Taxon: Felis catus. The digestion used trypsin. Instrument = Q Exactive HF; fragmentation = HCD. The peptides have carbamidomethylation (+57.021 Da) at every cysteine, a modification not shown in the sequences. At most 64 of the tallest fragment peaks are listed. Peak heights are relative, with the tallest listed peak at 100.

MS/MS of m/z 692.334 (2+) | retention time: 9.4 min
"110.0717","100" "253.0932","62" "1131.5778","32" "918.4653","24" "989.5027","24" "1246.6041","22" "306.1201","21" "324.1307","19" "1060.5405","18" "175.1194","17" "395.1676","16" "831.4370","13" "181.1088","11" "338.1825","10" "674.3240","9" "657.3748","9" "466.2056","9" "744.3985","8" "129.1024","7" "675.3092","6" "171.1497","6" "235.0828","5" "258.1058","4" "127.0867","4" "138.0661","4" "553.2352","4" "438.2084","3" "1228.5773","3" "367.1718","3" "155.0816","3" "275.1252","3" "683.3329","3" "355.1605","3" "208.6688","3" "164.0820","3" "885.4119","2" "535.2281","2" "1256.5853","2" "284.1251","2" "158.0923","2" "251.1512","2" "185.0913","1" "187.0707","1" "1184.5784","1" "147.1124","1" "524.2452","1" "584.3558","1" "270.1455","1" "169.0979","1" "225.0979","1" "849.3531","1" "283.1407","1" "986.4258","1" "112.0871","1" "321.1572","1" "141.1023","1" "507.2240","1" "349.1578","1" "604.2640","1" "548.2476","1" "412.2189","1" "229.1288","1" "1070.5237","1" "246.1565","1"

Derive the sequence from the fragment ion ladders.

The uncharged mass of the precursor at m/z 692.334 (2+) is 1382.653 Da.

The y ladder begins at 19.018 (water plus a proton) and is read from the C-terminus:
y1 175.1194: +156.1016 = R
y2 246.1565: +71.0371 = A
y? 657.3748: +411.2183 = a gap, left open
y? 744.3985: +87.0237 = S
y? 831.4370: +87.0385 = S
y? 918.4653: +87.0283 = S
y? 989.5027: +71.0374 = A
y? 1060.5405: +71.0378 = A
y? 1131.5778: +71.0373 = A
y? 1246.6041: +115.0263 = D
MH+ exceeds the last y ion by 137.06, corresponding to H

b series, N-terminal end first, starting from the mass of a proton (1.007):
b2 253.0932: +252.0859 = a gap, perhaps D + H
b3 324.1307: +71.0375 = A
b4 395.1676: +71.0369 = A
b5 466.2056: +71.0380 = A
b6 553.2352: +87.0296 = S

These steps get as far as HDAAASSS[gap 411.2183]AR, leaving the gaps open.

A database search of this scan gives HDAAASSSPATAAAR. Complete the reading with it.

The gap of 411.2183 is PATAA, calculated 411.212.
Total: 1382.654 Da calculated, 1382.653 Da from the precursor.

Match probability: 0.99
Peak annotations: 110.0717 = immonium H, 112.0871 = immonium R-NH3, 141.1023 = int PA-CO, 158.0923 = y1-NH3, 169.0979 = int PA, 175.1194 = y1, 185.0913 = int SP, 187.0707 = int DA, 225.0979 = a2, 229.1288 = y2-NH3, 235.0828 = b2-H2O, 246.1565 = y2, 253.0932 = b2, 270.1455 = int PAT, 306.1201 = b3-H2O, 324.1307 = b3, 367.1718 = a4, 395.1676 = b4, 412.2189 = int PATAA, 438.2084 = a5, 466.2056 = b5, 535.2281 = b6-H2O, 553.2352 = b6, 657.3748 = y7, 683.3329 = precursor-H2O++, 744.3985 = y8, 831.4370 = y9, 918.4653 = y10, 989.5027 = y11, 1060.5405 = y12, 1131.5778 = y13, 1246.6041 = y14